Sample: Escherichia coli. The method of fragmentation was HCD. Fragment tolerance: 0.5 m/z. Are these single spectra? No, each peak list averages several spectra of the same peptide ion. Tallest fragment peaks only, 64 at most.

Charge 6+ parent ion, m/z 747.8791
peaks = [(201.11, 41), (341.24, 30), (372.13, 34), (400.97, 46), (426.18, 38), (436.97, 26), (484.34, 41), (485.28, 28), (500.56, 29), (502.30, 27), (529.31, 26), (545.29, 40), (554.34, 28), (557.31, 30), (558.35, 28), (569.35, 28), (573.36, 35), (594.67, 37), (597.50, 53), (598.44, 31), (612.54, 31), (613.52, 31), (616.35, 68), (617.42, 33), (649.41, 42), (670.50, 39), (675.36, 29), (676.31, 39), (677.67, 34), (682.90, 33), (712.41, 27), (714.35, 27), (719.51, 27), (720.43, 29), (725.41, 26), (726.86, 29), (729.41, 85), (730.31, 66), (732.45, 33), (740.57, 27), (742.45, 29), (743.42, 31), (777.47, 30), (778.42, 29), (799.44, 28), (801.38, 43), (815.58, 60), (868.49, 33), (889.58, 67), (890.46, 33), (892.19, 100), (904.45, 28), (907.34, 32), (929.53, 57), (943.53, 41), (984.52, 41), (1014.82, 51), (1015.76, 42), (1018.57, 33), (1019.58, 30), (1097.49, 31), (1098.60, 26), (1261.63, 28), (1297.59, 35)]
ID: IAPASMEVNALPSIADIPLYDADVQQEEGFPATVEALAEQIR (60%)
Explained peaks: 729.41 = y6, 616.35 = y5, 929.53 = y8, 984.52 = b10, 545.29 = y4, 1297.59 = y12, 617.42 = y5 M+1, 1097.49 = b11, 799.44 = b8, 712.41 = y6-NH3, 1098.60 = b11 M+1